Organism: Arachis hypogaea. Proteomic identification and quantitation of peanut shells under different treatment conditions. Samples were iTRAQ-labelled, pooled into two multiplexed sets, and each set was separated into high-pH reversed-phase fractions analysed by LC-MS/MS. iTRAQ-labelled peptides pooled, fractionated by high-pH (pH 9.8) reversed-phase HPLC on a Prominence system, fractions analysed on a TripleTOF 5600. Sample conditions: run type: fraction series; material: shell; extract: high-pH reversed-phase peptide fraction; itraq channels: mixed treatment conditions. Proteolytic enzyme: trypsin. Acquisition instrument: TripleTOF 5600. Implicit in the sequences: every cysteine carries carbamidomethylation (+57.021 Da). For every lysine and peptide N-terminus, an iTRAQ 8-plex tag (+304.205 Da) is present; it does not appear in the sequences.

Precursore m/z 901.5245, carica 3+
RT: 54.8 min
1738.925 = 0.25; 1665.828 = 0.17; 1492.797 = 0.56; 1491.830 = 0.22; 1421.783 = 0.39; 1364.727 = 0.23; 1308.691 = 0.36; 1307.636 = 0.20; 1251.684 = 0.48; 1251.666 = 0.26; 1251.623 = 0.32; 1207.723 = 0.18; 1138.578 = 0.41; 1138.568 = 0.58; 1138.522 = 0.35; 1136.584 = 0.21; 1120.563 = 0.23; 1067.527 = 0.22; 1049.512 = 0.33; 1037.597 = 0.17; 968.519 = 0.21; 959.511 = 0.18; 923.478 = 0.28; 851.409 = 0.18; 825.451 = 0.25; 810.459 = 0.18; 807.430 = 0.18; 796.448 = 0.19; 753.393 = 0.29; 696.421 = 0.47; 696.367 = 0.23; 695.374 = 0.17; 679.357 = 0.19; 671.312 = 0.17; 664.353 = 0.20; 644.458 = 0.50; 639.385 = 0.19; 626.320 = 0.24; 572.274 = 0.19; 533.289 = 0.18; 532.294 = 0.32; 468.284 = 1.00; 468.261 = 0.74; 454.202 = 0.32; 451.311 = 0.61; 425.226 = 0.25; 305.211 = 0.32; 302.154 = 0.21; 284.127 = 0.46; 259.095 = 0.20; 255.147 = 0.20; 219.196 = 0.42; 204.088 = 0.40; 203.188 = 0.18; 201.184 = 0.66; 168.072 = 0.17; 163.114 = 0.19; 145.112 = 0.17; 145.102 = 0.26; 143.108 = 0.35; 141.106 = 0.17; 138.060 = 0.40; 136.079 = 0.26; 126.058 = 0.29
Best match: YPNTGTEALLMGILVEGTSK
Confidence in the match: firm
Lower-ranked matches: none in contention
PTMs: only the fixed ones | Formula: C106[13C]14H200N28[15N]2O37S | Calculated mass: 2701.4822 Da | Precursor error: +25.7 ppm | Cleavages seen: 10 of 19 | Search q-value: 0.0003 | Species: Arachis hypogaea | Measured neutral mass: 2701.552 Da | Order not shown by the fragments: P2-E7, G12-I13, L14-V15, G17-S19
Fragment assignments: y1 at 451.311; y4 at 696.421; y5 at 825.451; y7 at 1037.597; y9 at 1207.723; b1 at 468.284; b7 at 1067.527; b8 at 1138.568; b9 at 1251.666; b10 at 1364.727; b7-H2O at 1049.512; b8-H2O at 1120.563; int. LMG at 302.154; tag ion at 305.211